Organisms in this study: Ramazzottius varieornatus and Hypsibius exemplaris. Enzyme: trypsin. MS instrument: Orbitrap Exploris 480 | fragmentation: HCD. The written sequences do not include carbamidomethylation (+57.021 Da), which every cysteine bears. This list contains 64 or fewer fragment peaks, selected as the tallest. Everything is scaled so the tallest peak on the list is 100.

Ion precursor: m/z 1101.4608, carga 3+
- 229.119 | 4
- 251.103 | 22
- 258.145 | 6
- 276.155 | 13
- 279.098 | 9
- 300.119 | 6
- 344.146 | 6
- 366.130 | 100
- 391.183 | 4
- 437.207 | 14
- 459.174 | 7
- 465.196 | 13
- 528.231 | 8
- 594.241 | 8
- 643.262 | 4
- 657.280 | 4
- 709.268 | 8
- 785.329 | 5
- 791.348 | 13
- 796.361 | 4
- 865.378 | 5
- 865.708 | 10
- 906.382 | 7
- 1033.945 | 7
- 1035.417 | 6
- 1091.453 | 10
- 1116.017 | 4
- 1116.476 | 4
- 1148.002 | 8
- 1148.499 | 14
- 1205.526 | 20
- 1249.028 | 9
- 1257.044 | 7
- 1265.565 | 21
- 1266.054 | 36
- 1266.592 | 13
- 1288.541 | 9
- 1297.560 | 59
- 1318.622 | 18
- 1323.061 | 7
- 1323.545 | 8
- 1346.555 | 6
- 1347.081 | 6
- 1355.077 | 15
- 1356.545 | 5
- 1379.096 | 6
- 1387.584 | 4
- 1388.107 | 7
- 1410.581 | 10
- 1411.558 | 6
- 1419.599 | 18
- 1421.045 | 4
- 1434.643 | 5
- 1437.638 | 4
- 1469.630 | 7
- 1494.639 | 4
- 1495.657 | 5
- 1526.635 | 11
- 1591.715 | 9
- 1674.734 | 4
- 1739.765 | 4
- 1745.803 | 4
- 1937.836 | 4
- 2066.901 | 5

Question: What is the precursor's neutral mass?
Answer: Evaluating 3 × (m/z − 1.00728) gives 3301.361 Da.

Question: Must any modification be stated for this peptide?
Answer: Yes, the peptide is modified: oxidation on M15.

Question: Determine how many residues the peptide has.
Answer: It contains 29 residues.

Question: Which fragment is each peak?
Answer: 276.155 -> y2; 391.183 -> y3; 791.348 -> y6; 906.382 -> y7; 1035.417 -> y8; 1148.499 -> y9; 1205.526 -> y10; 1318.622 -> y11; 1591.715 -> y14; 796.361 -> y14++; 1937.836 -> y17; 2066.901 -> y18; 1033.945 -> y18++; 1091.453 -> y19++; 1148.002 -> y20++; 1249.028 -> y22++; 1297.560 -> y23++; 1355.077 -> y24++; 1419.599 -> y25++; 1526.635 -> y27++; 251.103 -> b2; 366.130 -> b3; 465.196 -> b4; 594.241 -> b5; 709.268 -> b6; 258.145 -> y2-H2O; 1265.565 -> y23-CH4SO++; 1288.541 -> y23-H2O++; 1346.555 -> y24-NH3++; 1387.584 -> y25-CH4SO++; 1410.581 -> y25-H2O++; 1494.639 -> y27-CH4SO++; 229.119 -> int. VE; 279.098 -> int. YD; 300.119 -> int. DPS; 344.146 -> int. DVE; 459.174 -> int. DVED; 528.231 -> int. PSDLD

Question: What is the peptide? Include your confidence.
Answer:
#1 SYDVEDPSDLDEQAM(ox)SADLGLEDERDDEK: 99%

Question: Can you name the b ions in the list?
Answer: b2, b3, b4, b5 and b6.

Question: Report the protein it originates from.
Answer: Uncharacterized protein (RvY_09625-1, A0A1D1VA16, Ramazzottius varieornatus), residues 61 to 89.

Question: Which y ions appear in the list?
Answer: y2, y3, y6, y7, y8, y9, y10, y11, y14, y17, y18, y19, y20, y22, y23, y24, y25 and y27.

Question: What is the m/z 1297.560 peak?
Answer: m/z 1297.560 is assigned as y23++, that is, the last 23 residues (PSDLDEQAMSADLGLEDERDDEK), charge 2+.